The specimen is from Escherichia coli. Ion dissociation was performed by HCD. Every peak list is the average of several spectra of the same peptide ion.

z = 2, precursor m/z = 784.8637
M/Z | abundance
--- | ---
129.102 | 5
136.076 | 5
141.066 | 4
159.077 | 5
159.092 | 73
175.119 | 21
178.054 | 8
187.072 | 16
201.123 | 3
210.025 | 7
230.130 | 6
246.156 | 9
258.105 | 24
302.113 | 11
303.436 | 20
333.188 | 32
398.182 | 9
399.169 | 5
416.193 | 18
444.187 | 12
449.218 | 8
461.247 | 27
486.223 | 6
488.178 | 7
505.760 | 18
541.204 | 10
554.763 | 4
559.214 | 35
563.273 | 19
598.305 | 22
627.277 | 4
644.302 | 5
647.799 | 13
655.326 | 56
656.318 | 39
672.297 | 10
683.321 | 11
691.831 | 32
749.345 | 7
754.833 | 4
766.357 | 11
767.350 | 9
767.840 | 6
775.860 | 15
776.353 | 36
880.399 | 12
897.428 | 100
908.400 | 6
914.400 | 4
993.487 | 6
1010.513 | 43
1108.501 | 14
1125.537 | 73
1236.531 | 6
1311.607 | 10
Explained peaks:
175.119	y1
246.156	y2
333.188	y3
461.247	y4
598.305	y5
655.326	y6
897.428	y8
449.218	y8++
1010.513	y9
505.760	y9++
1125.537	y10
563.273	y10++
1311.607	y11
656.318	y11++
691.831	y12++
749.345	y13++
187.072	b2
258.105	b3
444.187	b4
559.214	b5
672.297	b6
914.400	b8
1236.531	b11
766.357	y7-NH3
880.399	y8-NH3
993.487	y9-NH3
647.799	y11-NH3++
683.321	y12-NH3++
541.204	b5-H2O
159.077	a2
416.193	a4
644.302	a6
775.860	p-H2O++
776.353	p-NH3++
302.113	WD internal
488.178	DAWD internal
159.092	immonium W
767.350	y7-NH3 isotope
Top candidate: ADAWDINQGHQSAR, probability 99%
Modified residues: none | Elemental formula: C65H97N23O23 | Theoretical neutral mass: 1567.7128 Da | Matched intensity: 88% | From protein: Ferrienterobactin receptor (fepA, P05825) | Residues: 222-235